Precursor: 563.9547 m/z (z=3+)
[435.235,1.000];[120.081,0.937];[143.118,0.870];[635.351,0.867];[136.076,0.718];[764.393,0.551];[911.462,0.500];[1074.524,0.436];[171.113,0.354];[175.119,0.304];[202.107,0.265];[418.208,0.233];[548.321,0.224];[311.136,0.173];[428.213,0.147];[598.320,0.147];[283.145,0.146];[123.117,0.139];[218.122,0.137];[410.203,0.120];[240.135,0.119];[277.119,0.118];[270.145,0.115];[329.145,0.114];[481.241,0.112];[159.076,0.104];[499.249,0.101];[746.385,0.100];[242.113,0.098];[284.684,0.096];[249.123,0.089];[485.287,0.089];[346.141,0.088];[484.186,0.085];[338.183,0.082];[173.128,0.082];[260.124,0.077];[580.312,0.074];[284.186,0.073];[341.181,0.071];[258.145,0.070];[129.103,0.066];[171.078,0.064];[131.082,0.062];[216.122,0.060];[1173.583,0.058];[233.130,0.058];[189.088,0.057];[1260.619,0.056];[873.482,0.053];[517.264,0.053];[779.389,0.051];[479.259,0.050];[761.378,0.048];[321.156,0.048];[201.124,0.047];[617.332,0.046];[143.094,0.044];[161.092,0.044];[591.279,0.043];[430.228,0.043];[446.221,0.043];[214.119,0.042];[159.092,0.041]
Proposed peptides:
1. AVSATSVYFESLPYR - 99%
Formula: C78H116N18O24 | Calculated monoisotopic mass: 1688.8410 Da | Error: +0.8 ppm | Explained intensity: 78% | Bond coverage: 12 of 14 | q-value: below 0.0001 | Source protein: Serine hydroxymethyltransferase (SHMT2, D8LFD6) | Precursor neutral mass: 1688.842 Da
Fragment matches:
120.081 → Imm-F
131.082 → internal SA-CO
136.076 → Imm-Y
143.118 → a2
159.076 → internal SA
161.092 → internal TS-CO
171.078 → internal TS-H2O
171.113 → b2
173.128 → internal SL-CO
175.119 → y1
189.088 → internal TS
201.124 → internal SL
218.122 → y3++
240.135 → b3-H2O
242.113 → internal SAT-H2O
249.123 → internal FE-CO
258.145 → b3
260.124 → internal SAT
277.119 → internal FE
321.156 → y2-NH3
338.183 → y2
418.208 → y3-NH3
430.228 → b5
435.235 → y3
499.249 → b6-H2O
517.264 → b6
548.321 → y4
598.320 → b7-H2O
635.351 → y5
746.385 → y6-H2O
761.378 → b8-H2O
764.393 → y6
779.389 → b8
911.462 → y7
1074.524 → y8
1173.583 → y9
1260.619 → y10

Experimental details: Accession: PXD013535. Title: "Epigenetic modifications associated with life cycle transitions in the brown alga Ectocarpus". The sample comes from Ectocarpus siliculosus. Experimental condition: strain: Ec32; material: histones from isolated nuclei; extract: acid-extracted histones, SDS-PAGE gel band, protease digest. The proteins had been digested by trypsin. The spectra come from Q Exactive HF-X, and fragmentation was by HCD.